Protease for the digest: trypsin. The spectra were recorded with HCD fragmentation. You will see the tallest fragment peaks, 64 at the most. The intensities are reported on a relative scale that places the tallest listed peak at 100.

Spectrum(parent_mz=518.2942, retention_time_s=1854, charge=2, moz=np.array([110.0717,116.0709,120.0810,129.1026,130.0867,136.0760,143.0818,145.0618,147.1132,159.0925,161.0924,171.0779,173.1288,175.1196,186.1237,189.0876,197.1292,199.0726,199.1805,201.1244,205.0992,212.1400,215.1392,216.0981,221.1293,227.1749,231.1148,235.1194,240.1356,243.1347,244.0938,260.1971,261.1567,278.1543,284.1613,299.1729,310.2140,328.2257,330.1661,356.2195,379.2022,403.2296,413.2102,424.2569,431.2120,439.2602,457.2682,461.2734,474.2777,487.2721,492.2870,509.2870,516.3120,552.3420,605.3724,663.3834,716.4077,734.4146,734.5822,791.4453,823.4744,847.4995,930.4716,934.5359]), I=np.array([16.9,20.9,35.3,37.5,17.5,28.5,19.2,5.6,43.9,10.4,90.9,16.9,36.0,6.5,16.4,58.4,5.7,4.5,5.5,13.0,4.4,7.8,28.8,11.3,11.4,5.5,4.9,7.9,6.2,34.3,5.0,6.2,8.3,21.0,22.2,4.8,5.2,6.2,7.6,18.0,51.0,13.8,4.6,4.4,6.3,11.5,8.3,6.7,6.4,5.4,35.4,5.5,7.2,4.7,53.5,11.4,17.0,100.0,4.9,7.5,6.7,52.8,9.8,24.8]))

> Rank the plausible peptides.
TSIEILTMK
P(correct): 99%

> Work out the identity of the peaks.
- y1, 147.1132
- y2, 278.1543
- y3, 379.2022
- y4, 492.2870
- y5, 605.3724
- y6, 734.4146
- y7, 847.4995
- y7^2, 424.2569
- y8, 934.5359
- b2, 189.0876
- b4, 431.2120
- y1-H2O, 129.1026
- y1-NH3, 130.0867
- y4-H2O, 474.2777
- y6-H2O, 716.4077
- b2-H2O, 171.0779
- b3-H2O, 284.1613
- a2, 161.0924
- parent-H2O^2, 509.2870
- internal SI-CO, 173.1288
- internal LT-H2O, 197.1292
- internal IL-CO, 199.1805
- internal SI, 201.1244
- internal LT, 215.1392
- internal IL, 227.1749
- internal IE, 243.1347
- internal ILT-H2O, 310.2140
- internal ILT, 328.2257
- internal SIE, 330.1661
- internal IEI, 356.2195
- internal EILT, 457.2682

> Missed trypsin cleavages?
No missed sites.

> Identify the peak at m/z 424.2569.
The signal at m/z 424.2569 is annotated y7^2: the last 7 residues (IEILTMK), charge 2+.

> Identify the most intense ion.
Peak m/z 734.4146 -> y6: the last 6 residues (EILTMK), charge 1+.